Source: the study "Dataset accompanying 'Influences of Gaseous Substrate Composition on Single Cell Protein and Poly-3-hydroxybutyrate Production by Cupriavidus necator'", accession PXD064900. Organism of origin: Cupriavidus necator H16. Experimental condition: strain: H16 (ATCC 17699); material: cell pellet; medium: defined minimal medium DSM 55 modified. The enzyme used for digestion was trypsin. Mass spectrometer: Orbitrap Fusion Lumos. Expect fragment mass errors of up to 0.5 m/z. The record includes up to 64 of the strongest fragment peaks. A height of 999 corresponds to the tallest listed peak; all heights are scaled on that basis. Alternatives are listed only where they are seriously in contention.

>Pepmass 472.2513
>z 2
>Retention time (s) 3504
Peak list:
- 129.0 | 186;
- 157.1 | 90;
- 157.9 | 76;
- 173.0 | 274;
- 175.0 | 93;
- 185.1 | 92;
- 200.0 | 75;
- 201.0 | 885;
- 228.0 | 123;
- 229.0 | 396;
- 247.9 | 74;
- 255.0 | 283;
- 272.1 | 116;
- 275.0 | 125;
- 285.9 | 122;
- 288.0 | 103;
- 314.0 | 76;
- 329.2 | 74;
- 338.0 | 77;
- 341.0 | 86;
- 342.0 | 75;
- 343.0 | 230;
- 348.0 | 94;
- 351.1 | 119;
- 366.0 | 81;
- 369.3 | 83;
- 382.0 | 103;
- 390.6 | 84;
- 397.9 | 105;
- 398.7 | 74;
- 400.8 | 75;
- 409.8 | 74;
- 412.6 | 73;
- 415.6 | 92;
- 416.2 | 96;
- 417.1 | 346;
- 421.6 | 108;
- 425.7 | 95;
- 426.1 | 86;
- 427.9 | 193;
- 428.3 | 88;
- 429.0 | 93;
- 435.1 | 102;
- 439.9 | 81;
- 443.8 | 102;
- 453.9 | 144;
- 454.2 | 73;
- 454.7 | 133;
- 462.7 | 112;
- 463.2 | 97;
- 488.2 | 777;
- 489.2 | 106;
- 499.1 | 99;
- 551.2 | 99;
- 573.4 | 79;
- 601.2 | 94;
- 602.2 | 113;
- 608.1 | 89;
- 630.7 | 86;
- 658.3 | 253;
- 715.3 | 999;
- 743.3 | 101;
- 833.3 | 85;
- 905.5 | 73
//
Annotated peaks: y9 (715.3), a2 (201.0), y6 (488.2), b2 (229.0), y5 (417.1), y8 (658.3), b4 (343.0), b3 (285.9), y3-NH3 (272.1), y6 iso1 (489.2), precursor-H2O 2+ (463.2), y7 (601.2), y1 (175.0), y1-H2O (157.1)
Sequence: DLGGLAGAGGR
ID confidence: secure, 98%
Other candidates: -
Mass error: -0.3 ppm | Matched intensity: 47% | Protein match: Putative tyrosine-protein phosphatase H16_A0669 (H16_A0669, P40289) | Residues: 42-52 | Taxon: Cupriavidus necator